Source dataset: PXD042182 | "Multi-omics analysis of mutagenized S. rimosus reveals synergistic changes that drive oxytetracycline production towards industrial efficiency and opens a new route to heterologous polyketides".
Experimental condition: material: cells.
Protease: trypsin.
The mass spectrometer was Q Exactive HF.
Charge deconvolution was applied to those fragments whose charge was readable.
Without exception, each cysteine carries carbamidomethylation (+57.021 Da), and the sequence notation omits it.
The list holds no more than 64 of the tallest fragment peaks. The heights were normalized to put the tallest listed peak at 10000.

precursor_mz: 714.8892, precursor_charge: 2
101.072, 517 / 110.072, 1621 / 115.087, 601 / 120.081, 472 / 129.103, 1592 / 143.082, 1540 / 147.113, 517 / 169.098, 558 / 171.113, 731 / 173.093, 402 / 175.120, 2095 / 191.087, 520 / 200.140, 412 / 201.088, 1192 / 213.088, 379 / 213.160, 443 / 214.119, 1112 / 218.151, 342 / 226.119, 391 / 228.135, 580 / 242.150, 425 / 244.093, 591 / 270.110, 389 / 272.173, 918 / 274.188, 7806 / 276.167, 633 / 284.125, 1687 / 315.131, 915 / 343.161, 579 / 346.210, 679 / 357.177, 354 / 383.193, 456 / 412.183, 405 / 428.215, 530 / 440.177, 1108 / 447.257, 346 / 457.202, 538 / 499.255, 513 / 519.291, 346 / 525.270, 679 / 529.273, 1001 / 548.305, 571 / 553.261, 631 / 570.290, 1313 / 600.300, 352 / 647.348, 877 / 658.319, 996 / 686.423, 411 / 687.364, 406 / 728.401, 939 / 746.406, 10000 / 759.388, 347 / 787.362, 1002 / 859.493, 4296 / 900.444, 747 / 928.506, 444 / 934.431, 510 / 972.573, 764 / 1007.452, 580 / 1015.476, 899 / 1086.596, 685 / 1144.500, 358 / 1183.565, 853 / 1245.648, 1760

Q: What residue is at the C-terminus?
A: K, that is, lysine.

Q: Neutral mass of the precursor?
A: M = (m/z − 1.00728) × 2 = 1427.764 Da.

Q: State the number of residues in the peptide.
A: The peptide has 15 residues.

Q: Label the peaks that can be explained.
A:
* 746.406 = y8
* 859.493 = y9
* 129.103 = y1-18
* 143.082 = b2
* 570.290 = b6
* 214.119 = b3
* 440.177 = b5-17
* 728.401 = y8-18
* 315.131 = internal AEN
* 972.573 = y10
* 346.210 = y4
* 553.261 = b6-17
* 115.087 = a2
* 343.161 = b4
* 548.305 = y6
* 457.202 = b5
* 428.215 = internal AENI
* 147.113 = y1
* 200.140 = y2-18
* 357.177 = internal ENI
* 447.257 = y5
* 218.151 = y2

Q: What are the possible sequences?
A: AAAENIIPTTTGAAK (confidence 99%)

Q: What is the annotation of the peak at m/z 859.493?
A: The signal at m/z 859.493 is annotated y9: the last 9 residues (IPTTTGAAK), charge 1+.